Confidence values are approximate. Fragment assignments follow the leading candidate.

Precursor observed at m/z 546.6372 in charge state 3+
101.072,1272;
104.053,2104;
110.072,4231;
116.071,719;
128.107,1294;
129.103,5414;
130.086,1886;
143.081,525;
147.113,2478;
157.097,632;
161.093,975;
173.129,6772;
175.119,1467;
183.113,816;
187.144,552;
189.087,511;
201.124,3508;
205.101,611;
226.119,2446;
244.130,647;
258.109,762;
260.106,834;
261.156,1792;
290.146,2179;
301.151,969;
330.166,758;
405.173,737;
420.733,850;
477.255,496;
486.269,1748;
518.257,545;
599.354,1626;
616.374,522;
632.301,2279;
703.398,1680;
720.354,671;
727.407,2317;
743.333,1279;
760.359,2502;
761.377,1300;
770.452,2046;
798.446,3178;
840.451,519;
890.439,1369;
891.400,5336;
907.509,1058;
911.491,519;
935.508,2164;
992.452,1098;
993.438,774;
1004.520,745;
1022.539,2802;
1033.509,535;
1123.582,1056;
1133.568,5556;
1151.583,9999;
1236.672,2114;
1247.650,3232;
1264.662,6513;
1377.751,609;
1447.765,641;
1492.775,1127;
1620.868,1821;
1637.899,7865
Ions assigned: y1 147.113; y2 261.156; y5 616.374; y6 703.398; y7 840.451; y7++ 420.733; y8 911.491; b4 486.269; b5 599.354; b6 727.407; b7 798.446; b8 935.508; b9 1022.539; b10 1151.583; b11 1264.662; b12 1377.751; y1-H2O 129.103; y1-NH3 130.086; y2-NH3 244.130; b9-H2O 1004.520; b10-H2O 1133.568; b11-NH3 1247.650; a7 770.452; a8 907.509; a10 1123.582; a11 1236.672; parent 1637.899; int(TV-CO) 173.129; int(TV-H2O) 183.113; int(TV) 201.124; int(TVE) 330.166; Imm-Q 101.072; Imm-H 110.072
Possible peptides:
1. RTVELQAHSELLNK (confidence 99%)
Modifications: none
Chemical formula: C70H120N22O23
Mass error: +0.1 ppm
Cleavages seen: 10 of 13
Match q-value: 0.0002
Source protein: Uncharacterized protein (Tb09.160.2130, Q38FI0)
Position in protein: 231-244
Order not shown by the fragments: R1-E4

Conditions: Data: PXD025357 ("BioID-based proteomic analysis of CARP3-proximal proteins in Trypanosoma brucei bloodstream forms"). Species sampled: Trypanosoma brucei. Proteins were proteolysed with trypsin. Data were collected on Q Exactive. The peak lists were processed by MaxQuant, which moves fragments of known charge to their 1+ m/z.